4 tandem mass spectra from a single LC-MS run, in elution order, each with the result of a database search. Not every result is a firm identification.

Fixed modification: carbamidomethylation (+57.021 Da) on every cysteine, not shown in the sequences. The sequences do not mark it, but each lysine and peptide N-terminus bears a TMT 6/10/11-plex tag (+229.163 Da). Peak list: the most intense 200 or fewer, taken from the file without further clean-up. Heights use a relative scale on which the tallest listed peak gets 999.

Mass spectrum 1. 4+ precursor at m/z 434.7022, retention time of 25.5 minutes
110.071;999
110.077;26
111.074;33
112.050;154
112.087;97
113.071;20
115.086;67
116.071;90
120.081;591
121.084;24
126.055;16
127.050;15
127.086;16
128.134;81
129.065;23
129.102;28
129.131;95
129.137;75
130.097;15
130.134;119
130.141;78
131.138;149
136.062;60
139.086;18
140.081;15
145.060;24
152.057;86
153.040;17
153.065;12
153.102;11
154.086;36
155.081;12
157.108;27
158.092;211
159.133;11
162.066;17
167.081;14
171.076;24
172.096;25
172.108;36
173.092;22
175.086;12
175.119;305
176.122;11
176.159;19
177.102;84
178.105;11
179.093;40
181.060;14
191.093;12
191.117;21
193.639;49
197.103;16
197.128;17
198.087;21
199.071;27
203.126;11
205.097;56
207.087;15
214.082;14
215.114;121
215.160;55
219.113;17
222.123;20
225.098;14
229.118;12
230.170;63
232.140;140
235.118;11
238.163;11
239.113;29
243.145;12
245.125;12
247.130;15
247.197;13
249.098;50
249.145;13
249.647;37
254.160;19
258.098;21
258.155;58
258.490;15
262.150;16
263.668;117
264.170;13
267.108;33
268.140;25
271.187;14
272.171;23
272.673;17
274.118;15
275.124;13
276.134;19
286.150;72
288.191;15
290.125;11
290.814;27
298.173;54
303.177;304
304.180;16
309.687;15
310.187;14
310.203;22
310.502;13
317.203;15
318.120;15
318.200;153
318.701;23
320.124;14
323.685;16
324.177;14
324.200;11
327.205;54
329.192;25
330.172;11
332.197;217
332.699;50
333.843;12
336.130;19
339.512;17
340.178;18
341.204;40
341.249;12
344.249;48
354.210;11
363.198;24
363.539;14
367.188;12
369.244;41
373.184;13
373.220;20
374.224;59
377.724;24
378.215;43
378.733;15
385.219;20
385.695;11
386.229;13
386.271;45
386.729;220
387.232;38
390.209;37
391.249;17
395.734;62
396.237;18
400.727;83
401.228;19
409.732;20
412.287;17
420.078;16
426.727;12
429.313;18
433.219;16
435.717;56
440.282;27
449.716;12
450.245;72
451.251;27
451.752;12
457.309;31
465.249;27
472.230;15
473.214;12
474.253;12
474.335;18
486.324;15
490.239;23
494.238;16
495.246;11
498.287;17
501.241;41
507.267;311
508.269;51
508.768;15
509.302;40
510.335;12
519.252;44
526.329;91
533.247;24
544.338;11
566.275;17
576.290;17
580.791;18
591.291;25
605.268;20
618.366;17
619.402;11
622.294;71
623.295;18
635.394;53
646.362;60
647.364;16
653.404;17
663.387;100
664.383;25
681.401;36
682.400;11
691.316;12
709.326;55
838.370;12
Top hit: RASHHES[Phospho]N[Deamidated]GFAGR - 0.85
Annotation:
110.071  immonium H
120.081  immonium F
507.267  y5
175.119  y1
303.177  y3
332.197  b4-H2O^2
158.092  y1-NH3
131.138  reporter ion
232.140  y2
215.114  y2-NH3
130.134  reporter ion
263.668  b3-H2O^2
663.387  b4-H2O
112.087  immonium R-NH3
129.131  reporter ion
526.329  b3-H2O
177.102  internal GF-CO
400.727  b5-H2O^2
128.134  reporter ion
130.141  reporter ion
129.137  reporter ion
450.245  y4
286.150  y3-NH3
622.294  y6
230.170  tag ion
205.097  internal GF
508.269  y5 isotope
332.699  b4-H2O^2 isotope
249.098  internal HE-H2O
193.639  b1^2
386.271  b1
341.204  b4^2
681.401  b4
111.074  immonium H isotope
267.108  internal HE
457.309  b2
239.113  internal HE-CO
451.251  y4 isotope
465.249  b6-H2O^2
157.108  y1-H2O
440.282  b2-NH3
121.084  immonium F isotope
490.239  y5-NH3
129.065  internal AG
191.117  internal FA-CO
409.732  b5^2
605.268  y6-NH3
276.134  internal GFA
401.228  b5-H2O^2 isotope
623.295  y6 isotope
429.313  a2
219.113  internal FA
566.275  b8-H3PO4^2
653.404  a4
304.180  y3 isotope
197.103  internal SH-CO
207.087  internal SH-H2O
247.130  internal HH-CO
225.098  internal SH
320.124  internal N[Deamidated]GF
275.124  internal HH
264.170  b3-H2O^2 isotope
691.316  y7-H3PO4
474.253  b6^2
176.122  y1 isotope
544.338  b3
178.105  internal GF-CO isotope
682.400  b4 isotope

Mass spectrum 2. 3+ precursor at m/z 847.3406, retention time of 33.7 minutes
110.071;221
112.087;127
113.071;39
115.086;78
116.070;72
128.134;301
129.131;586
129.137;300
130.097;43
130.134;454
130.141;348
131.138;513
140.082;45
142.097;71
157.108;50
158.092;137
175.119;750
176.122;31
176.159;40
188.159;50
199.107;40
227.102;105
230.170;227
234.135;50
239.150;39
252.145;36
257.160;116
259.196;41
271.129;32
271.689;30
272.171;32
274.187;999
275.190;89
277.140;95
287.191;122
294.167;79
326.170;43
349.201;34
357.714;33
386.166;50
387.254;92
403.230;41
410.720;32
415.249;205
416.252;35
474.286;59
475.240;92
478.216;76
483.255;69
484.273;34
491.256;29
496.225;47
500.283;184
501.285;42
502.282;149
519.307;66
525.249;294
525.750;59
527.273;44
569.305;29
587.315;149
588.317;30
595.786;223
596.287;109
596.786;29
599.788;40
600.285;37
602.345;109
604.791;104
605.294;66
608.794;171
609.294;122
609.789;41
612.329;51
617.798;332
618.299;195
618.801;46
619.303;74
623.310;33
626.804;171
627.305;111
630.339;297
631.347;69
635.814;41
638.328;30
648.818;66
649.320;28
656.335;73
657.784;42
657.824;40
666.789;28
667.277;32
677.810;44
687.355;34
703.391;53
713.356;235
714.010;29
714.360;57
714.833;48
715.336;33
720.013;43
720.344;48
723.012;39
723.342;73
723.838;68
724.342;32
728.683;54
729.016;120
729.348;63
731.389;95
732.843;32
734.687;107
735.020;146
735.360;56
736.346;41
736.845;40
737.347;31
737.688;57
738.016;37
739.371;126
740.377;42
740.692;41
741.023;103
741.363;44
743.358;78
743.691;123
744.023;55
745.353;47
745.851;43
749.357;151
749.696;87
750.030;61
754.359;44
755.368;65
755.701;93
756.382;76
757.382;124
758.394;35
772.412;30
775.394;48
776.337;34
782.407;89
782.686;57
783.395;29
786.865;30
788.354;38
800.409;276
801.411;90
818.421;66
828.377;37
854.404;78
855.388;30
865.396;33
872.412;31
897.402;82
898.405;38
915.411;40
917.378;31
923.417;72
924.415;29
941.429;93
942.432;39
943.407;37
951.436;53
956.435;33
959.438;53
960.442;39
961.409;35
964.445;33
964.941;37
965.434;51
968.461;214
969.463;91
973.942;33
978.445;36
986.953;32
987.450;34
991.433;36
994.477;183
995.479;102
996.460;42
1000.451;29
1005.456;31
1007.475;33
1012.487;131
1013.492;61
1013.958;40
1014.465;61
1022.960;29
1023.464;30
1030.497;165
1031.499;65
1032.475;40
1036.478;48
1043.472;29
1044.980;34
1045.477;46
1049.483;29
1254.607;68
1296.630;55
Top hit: GQSQTSPDHRS[Phospho]DT[Phospho]S[Phospho]SPEVR - 0.70 or GQSQTS[Phospho]PDHRS[Phospho]DTS[Phospho]SPEVR - 0.10 or GQSQTSPDHRS[Phospho]DT[Phospho]SS[Phospho]PEVR - 0.05
Too few site-determining ions to place the modification firmly.
Annotation under the best match:
274.187  y2
175.119  y1
129.131  reporter ion
131.138  reporter ion
130.134  reporter ion
130.141  reporter ion
128.134  reporter ion
129.137  reporter ion
630.339  b4
800.409  b6-H2O
230.170  tag ion
110.071  immonium H
415.249  b2
500.283  y4
1030.497  b8
587.315  y5
502.282  b3
158.092  y1-NH3
1012.487  b8-H2O
112.087  immonium R-NH3
287.191  b1
257.160  y2-NH3
602.345  a4
227.102  internal PE
731.389  b5
387.254  a2
801.411  b6-H2O isotope
275.190  y2 isotope
294.167  internal HR
656.335  y6-H3PO4
631.347  b4 isotope
483.255  y4-NH3
818.421  b6
1031.499  b8 isotope
1013.492  b8-H2O isotope
474.286  a3
703.391  a5
612.329  b4-H2O
157.108  y1-H2O
754.359  b12-H3PO4^2
326.170  internal PEV
501.285  y4 isotope
259.196  a1
403.230  y3
199.107  internal PE-CO
416.252  b2 isotope
484.273  b3-H2O
176.122  y1 isotope
588.317  y5 isotope
569.305  y5-H2O

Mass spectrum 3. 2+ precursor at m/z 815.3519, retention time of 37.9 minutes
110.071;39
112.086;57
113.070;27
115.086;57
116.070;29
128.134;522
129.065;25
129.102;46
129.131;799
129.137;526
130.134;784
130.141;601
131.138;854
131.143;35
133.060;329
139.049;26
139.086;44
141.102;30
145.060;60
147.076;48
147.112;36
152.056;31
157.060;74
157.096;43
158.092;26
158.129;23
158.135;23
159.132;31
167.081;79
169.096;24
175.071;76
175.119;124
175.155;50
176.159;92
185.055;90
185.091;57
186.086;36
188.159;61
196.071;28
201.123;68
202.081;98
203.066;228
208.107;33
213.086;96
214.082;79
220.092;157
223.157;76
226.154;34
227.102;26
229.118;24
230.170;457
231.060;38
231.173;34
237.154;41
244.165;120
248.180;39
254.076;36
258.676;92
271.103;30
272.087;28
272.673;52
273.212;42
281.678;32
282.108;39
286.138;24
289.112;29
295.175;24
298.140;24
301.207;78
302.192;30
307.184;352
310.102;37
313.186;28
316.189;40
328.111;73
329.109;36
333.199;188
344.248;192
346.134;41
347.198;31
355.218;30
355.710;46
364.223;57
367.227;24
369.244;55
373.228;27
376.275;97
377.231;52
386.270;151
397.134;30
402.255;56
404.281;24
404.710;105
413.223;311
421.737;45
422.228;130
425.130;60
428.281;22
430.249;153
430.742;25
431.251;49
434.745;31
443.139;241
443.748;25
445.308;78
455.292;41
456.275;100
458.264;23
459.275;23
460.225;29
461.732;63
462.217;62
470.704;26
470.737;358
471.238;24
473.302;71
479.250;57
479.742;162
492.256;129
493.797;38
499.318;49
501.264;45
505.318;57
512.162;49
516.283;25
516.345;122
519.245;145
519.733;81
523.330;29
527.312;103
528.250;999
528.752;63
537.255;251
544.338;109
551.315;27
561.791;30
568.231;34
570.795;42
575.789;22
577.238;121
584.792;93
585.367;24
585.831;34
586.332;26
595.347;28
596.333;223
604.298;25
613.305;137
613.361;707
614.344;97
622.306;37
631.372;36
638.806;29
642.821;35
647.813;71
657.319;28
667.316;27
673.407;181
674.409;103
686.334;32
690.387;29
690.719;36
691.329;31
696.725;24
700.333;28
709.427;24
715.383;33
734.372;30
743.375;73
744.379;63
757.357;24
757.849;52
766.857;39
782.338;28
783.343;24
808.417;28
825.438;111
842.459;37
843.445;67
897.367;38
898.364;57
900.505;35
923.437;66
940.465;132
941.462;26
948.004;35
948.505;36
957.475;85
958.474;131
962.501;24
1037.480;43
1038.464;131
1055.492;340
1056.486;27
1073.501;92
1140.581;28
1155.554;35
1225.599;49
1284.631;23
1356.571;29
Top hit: RSAS[Phospho]PDDDLGSSN - 0.99
Annotation:
528.250  b8-H3PO4^2
131.138  reporter ion
129.131  reporter ion
130.134  reporter ion
613.361  b4-H3PO4
130.141  reporter ion
129.137  reporter ion
128.134  reporter ion
230.170  tag ion
470.737  b7-H3PO4^2
1055.492  b8-H3PO4
133.060  y1
413.223  b6-H3PO4^2
443.139  internal PDDD
203.066  y2-NH3
220.092  y2
386.270  b1
613.305  b10-H3PO4^2
940.465  b7-H3PO4
516.345  a3
577.238  b8^2
825.438  b6-H3PO4
544.338  b3
527.312  b3-NH3
456.275  b2-NH3
202.081  y2-H2O
213.086  internal PD
584.792  b9-H3PO4^2
445.308  a2
175.071  internal SS
157.060  internal SS-H2O
328.111  internal PDD
473.302  b2
201.123  internal DL-CO
528.752  b8-H3PO4^2 isotope
462.217  b6^2
145.060  internal GS
185.091  internal PD-CO
112.086  immonium R-NH3
1225.599  b10-H3PO4
147.076  internal SS-CO
455.292  b2-H2O
346.134  y4-H2O
231.060  internal DD
131.143  reporter ion
568.231  b8-H2O^2
231.173  tag ion isotope
289.112  y3-H2O
700.333  b12-H3PO4^2
941.462  b7-H3PO4 isotope
286.138  internal DLG
471.238  b7-H3PO4^2 isotope
229.118  internal DL

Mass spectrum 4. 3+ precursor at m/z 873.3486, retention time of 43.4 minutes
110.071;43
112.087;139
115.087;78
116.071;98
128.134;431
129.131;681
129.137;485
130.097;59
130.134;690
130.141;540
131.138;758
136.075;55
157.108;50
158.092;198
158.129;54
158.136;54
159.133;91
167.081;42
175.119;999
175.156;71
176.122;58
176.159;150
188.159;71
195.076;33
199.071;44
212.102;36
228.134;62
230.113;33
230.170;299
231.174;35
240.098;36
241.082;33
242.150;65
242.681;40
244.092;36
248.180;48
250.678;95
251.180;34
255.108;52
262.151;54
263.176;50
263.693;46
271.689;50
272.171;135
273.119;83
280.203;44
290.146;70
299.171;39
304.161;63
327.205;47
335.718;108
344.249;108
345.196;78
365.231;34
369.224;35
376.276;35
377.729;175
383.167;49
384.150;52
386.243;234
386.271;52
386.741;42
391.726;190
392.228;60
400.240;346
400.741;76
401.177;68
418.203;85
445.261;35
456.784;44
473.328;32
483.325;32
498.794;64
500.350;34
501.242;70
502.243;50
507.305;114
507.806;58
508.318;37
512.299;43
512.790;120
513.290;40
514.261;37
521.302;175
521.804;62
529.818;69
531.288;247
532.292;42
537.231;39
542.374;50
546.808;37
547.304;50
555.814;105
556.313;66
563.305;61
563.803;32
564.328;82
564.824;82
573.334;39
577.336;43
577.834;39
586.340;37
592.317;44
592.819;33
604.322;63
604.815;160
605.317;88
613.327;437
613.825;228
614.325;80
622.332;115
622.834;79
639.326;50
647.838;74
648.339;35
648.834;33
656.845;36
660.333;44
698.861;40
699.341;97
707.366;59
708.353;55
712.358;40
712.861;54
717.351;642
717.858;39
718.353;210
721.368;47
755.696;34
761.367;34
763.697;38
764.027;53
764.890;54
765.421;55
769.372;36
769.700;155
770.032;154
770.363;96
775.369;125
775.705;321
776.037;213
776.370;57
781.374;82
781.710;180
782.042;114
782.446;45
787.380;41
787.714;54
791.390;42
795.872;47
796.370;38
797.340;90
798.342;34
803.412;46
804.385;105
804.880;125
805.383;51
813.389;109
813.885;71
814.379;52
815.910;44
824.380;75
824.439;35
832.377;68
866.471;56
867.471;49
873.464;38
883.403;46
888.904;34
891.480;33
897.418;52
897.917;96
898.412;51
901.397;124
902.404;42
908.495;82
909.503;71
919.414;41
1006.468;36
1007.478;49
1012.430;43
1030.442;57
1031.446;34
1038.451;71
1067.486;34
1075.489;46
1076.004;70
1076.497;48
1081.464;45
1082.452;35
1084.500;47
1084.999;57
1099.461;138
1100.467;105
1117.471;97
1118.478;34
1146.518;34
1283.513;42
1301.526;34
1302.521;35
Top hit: RRQEIES[Phospho]DS[Phospho]ES[Phospho]DGELQDR - 0.98
Annotation:
175.119  y1
131.138  reporter ion
130.134  reporter ion
129.131  reporter ion
717.351  y6
130.141  reporter ion
129.137  reporter ion
613.327  b8-H3PO4^2
128.134  reporter ion
400.240  b4^2
230.170  tag ion
531.288  y4
613.825  b8-H3PO4^2 isotope
718.353  y6 isotope
158.092  y1-NH3
391.726  b4-NH3^2
521.302  b6^2
112.087  immonium R-NH3
901.397  y8-H3PO4
512.790  b6-NH3^2
335.718  b3^2
555.814  b7-H3PO4^2
699.341  y6-H2O
418.203  y3
273.119  y2-NH3
614.325  b8-H3PO4^2 2nd isotope
400.741  b4^2 isotope
290.146  y2
401.177  y3-NH3
832.377  y7
556.313  b7-H3PO4^2 isotope
242.150  internal LQ
521.804  b6^2 isotope
392.228  b4-NH3^2 isotope
176.122  y1 isotope
1030.442  y9-H3PO4
386.271  b1
542.374  b2
157.108  y1-H2O
263.176  b2-NH3^2
271.689  b2^2
327.205  b3-NH3^2
782.446  b4-NH3
660.333  y5
456.784  b5^2
512.299  b6-H2O^2
532.292  y4 isotope
902.404  y8-H3PO4 isotope
513.290  b6-NH3^2 isotope
514.261  y4-NH3
244.092  internal QD
231.174  tag ion isotope
1031.446  y9-H3PO4 isotope

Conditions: Species sampled: Homo sapiens. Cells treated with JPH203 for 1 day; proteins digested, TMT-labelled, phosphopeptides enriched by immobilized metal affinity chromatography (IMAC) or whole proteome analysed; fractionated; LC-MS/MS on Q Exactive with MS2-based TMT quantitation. The protease here was trypsin. Run on Q Exactive.